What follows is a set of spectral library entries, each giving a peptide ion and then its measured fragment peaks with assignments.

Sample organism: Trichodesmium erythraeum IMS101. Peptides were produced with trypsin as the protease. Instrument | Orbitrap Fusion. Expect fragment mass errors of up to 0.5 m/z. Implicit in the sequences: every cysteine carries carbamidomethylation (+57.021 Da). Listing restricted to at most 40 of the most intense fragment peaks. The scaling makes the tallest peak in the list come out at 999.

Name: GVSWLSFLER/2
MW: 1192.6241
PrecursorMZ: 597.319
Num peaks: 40
128.8 104
129.1 149 a2
130.2 73
157.0 128 b2
159.1 202 imm W
175.0 139 y1
187.0 82
199.0 45
228.0 69
244.0 53 b3
246.0 240
272.0 51
274.0 243
287.1 42 y2-NH3
304.0 68 y2
348.2 48
358.0 38
384.1 40
398.1 50
400.0 51
402.1 59 a4
412.1 73 b4-H2O
417.2 116 y3
563.2 87
564.2 206 y4
565.2 47 y4 iso1
634.2 39 y5-NH3
651.2 820 y5
651.8 66
652.2 187
746.3 71 y6-H2O
747.2 41
764.3 999 y6
764.8 80
765.4 340
766.4 39
950.4 177 y7
951.4 88 y7 iso1
1037.5 373 y8
1038.4 170 y8 iso1
How sure: 99%

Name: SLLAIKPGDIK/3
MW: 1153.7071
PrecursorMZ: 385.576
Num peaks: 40
128.1 66
128.8 154
129.2 487
130.2 201
143.1 42
147.0 253 y1
157.1 197
158.0 93
173.1 999 a2
174.0 160
175.0 72
185.1 130
201.1 169 b2
227.1 41
232.1 64
242.2 111 y2-H2O
243.1 54
260.2 322 y2
261.2 71
270.1 380
271.1 63
327.0 42
329.1 46 y6++
343.1 82
355.1 218
356.1 74
375.0 48 y3
381.1 58
383.1 195
398.1 167
399.2 48
454.1 53
497.1 44
511.2 74
512.2 56
529.2 440 y5
530.2 252
582.3 44
657.3 114 y6
658.3 96
How sure: 99%

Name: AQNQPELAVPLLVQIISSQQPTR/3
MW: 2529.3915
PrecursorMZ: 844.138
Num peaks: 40
183.1 170 b2-NH3
200.0 202 b2
211.1 146
243.0 109
314.1 103 b3
324.0 234
340.1 162
341.0 113
356.1 135 y3-NH3
373.2 282 y3
374.0 108
395.2 100
411.2 212
423.1 120
442.1 106 b4
501.2 135 y4
510.2 140
525.2 101
551.2 158
629.2 211 y5
716.3 424 y6
717.3 135 y6 iso1
764.2 105 b7-NH3
803.3 975 y7
804.3 300 y7 iso1
852.4 138 b8
916.4 999 y8
917.4 400 y8 iso1
934.3 164 b9-NH3
951.4 451 b9
952.3 261 b9 iso1
1029.5 496 y9
1030.4 156
1140.5 129 y10-NH3
1157.4 365 y10
1158.5 182 y10 iso1
1161.5 170 b11
1256.6 192 y11
1257.6 118 y11 iso1
1579.7 108 y14
How sure: 99%